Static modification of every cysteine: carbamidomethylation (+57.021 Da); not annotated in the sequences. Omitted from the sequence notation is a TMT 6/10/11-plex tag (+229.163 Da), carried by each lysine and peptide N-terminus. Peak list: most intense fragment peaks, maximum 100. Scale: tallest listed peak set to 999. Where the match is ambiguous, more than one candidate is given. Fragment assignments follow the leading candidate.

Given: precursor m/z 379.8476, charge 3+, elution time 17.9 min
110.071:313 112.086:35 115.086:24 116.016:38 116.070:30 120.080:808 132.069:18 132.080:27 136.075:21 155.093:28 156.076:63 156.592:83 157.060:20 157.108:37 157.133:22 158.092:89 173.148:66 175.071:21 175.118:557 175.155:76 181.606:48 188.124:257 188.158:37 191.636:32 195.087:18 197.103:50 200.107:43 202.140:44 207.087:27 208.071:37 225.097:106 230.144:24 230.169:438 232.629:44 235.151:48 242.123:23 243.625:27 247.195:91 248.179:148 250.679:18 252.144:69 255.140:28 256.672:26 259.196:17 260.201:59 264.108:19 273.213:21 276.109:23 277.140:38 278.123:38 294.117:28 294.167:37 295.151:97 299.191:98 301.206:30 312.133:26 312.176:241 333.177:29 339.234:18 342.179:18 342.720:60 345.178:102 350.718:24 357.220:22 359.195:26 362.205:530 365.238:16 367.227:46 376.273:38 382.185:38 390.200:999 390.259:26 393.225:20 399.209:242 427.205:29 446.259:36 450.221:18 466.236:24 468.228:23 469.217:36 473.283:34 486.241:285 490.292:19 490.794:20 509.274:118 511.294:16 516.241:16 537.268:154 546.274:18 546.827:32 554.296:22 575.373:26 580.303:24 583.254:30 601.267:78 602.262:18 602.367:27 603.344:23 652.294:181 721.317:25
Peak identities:
* 175.118 = y1
* 312.176 = y2
* 156.592 = y2 2+
* 399.209 = y3
* 200.107 = y3 2+
* 486.241 = y4
* 243.625 = y4 2+
* 601.267 = y5
* 390.200 = b1
* 537.268 = b2
* 652.294 = b3
* 157.108 = y1-H2O
* 158.092 = y1-NH3
* 294.167 = y2-H2O
* 295.151 = y2-NH3
* 382.185 = y3-NH3
* 468.228 = y4-H2O
* 469.217 = y4-NH3
* 583.254 = y5-H2O
* 721.317 = b4-H2O
* 362.205 = a1
* 509.274 = a2
* 157.060 = int SS-H2O
* 175.071 = int SS
* 197.103 = int SH-CO
* 207.087 = int SH-H2O
* 225.097 = int SH
* 110.071 = imm(H)
* 112.086 = imm(R-NH3)
* 120.080 = imm(F)
* 230.169 = whole tag
Likeliest peptide: CFDSSHR
Match probability: 0.99
Error: -2.3 ppm
Intensity explained: 68%
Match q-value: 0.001
Order not shown by the fragments: none

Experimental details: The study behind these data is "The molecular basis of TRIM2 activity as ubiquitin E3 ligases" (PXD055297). Organisms in this study: Homo sapiens and Mus musculus. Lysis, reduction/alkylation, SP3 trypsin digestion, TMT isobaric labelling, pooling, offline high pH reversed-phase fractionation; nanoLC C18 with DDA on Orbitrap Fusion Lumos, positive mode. Experimental condition: method: TMT isobaric labelling, high pH reversed-phase fractionation, nanoLC-MS/MS DDA; fraction: fraction 7. The proteins were cleaved with trypsin. Fragmented using HCD.